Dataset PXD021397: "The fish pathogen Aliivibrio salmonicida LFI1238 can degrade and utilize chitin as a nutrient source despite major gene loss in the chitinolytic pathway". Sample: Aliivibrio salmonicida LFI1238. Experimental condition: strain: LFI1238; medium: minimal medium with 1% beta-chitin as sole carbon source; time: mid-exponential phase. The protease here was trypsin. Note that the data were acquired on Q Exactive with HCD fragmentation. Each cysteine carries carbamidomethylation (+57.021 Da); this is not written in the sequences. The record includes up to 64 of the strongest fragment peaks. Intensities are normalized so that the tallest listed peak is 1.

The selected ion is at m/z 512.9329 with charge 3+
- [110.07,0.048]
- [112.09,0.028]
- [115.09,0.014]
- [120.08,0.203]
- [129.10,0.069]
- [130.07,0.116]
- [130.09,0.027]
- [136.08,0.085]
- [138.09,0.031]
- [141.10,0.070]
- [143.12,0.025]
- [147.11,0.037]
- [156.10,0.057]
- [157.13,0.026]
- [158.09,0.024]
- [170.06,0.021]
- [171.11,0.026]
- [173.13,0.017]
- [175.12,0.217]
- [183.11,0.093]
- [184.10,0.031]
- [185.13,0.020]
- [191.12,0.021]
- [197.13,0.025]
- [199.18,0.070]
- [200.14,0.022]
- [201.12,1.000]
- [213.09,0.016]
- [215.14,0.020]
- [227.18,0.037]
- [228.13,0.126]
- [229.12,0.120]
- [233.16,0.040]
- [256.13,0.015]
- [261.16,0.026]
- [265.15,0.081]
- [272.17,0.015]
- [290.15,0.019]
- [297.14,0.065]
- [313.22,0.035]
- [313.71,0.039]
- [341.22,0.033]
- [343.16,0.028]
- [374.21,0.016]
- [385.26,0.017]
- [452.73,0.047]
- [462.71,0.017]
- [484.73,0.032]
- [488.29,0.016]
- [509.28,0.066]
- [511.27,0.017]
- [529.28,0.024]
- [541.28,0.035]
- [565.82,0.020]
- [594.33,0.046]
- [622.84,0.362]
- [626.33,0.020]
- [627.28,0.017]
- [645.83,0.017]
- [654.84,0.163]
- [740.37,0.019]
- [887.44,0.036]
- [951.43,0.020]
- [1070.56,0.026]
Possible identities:
- DLGGLIFIDM[Oxidation]RDR [99%]
Monoisotopic mass: 1535.7766 Da
Cleavages seen: 8 of 12
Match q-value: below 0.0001
Source protein: Aspartate--tRNA ligase (aspS, B6EGJ1)
Protein's organism: Aliivibrio salmonicida
Order taken from the database: D1-L2, F7-D9, M10-R11
Annotation: {"112.09": "Imm-R-NH3", "120.08": "Imm-F", "143.12": "internal LG-CO", "158.09": "y1-NH3+", "171.11": "internal LG", "175.12": "y1+", "199.18": "internal LI-CO", "201.12": "a2+", "227.18": "internal LI", "228.13": "internal LGG", "229.12": "b2+", "233.16": "internal IF-CO", "261.16": "internal IF", "265.15": "y4-CH4SO++", "290.15": "y2+", "297.14": "y4++", "341.22": "internal LGGL", "343.16": "b4+", "452.73": "y7-CH4SO++", "484.73": "y7++", "509.28": "y8-CH4SO++", "529.28": "y4-CH4SO+", "541.28": "y8++", "594.33": "y10-CH4SO++", "622.84": "y11-CH4SO++", "626.33": "y10++", "645.83": "y11-H2O++", "654.84": "y11++", "951.43": "y7-NH3+"}